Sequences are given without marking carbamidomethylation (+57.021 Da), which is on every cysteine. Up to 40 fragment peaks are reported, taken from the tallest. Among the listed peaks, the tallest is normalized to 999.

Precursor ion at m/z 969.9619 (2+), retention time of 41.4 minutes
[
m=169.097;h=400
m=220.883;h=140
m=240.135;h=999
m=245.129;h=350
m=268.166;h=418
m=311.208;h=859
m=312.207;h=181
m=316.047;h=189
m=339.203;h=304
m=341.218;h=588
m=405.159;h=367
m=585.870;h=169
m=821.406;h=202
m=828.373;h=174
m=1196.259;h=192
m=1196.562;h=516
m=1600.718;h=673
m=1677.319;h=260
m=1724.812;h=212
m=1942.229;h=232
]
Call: APAVPFCPFMSETYPPK
Probability correct: 0.90
Calculated mass: 1937.9056 Da | Share of listed intensity explained: 76% | From protein: YD repeat protein (Fjoh_0606, A5FMC0) | Protein positions: 1884-1900 | Taxon: Flavobacterium johnsoniae | Order not fixed by the main ion series: A1-P2, P5-C7, P8-M10, S11-Y14, P15-K17
Interpreted peaks:
[
m=169.097;h=400 <b2>
m=220.883;h=140 <?>
m=240.135;h=999 <b3>
m=245.129;h=350 <internal-PF>
m=268.166;h=418 <internal-PAV>
m=311.208;h=859 <a4>
m=312.207;h=181 <?>
m=316.047;h=189 <?>
m=339.203;h=304 <b4>
m=341.218;h=588 <y3>
m=405.159;h=367 <internal-PFC>
m=585.870;h=169 <?>
m=821.406;h=202 <y7>
m=828.373;h=174 <?>
m=1196.259;h=192 <?>
m=1196.562;h=516 <y10>
m=1600.718;h=673 <y13>
m=1677.319;h=260 <?>
m=1724.812;h=212 <?>
m=1942.229;h=232 <?>
]

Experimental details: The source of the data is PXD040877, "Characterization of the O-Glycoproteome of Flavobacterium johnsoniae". The sample was prepared from Flavobacterium johnsoniae UW101. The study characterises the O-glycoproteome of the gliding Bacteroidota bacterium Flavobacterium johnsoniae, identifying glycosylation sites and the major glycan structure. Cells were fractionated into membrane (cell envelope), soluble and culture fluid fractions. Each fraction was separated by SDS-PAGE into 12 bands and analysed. The sample: strain: UW101; extract: SDS-PAGE gel bands, trypsin digest. The peptides result from digestion with trypsin. Instrument | Orbitrap Fusion Lumos.